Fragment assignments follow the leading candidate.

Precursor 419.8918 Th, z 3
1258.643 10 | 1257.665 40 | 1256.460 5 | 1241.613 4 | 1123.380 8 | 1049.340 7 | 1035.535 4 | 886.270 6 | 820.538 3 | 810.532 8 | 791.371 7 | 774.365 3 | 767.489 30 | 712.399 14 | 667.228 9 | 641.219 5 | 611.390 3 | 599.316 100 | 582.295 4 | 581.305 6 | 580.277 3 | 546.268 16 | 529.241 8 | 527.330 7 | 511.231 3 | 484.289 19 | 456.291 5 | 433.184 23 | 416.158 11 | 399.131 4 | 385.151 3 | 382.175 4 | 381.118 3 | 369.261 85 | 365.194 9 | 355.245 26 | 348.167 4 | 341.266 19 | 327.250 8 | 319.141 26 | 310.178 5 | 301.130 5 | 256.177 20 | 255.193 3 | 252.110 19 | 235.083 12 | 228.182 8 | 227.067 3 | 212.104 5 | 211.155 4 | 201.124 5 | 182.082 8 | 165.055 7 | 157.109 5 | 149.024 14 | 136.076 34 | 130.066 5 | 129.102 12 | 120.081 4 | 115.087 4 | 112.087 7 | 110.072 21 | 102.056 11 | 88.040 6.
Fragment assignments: [(182.082, "y1 +Y"), (319.141, "y2 +H"), (433.184, "y3 +N"), (546.268, "y4 +I"), (256.177, "b2 +RV"), (355.245, "b3 +V"), (484.289, "b4 +E"), (599.316, "b5 +D"), (712.399, "b6 +L"), (301.130, "y2-H2O"), (416.158, "y3-NH3"), (529.241, "y4-NH3"), (581.305, "b5-H2O"), (582.295, "b5-NH3"), (228.182, "a2"), (327.250, "a3"), (456.291, "a4"), (1257.665, "prec"), (252.110, "int. NH"), (365.194, "int. INH"), (88.040, "imm. D"), (102.056, "imm. E"), (110.072, "imm. H"), (112.087, "imm. R-NH3"), (136.076, "imm. Y")]
Rank 1: RVVEDLINHY, probability 0.99
Elemental formula: C56H88N16O17
Mass error: +1.8 ppm
Explained intensity: 58%
Bonds covered: 8 of 9
From protein: Arf-GAP with Rho-GAP domain, ANK repeat and PH domain-containing protein 1 (ARAP1, Q96P48)

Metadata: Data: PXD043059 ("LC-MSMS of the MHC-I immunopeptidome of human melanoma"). The sample comes from Homo sapiens. The experiment did not involve protease digestion of the sample. These spectra were measured on orbitrap.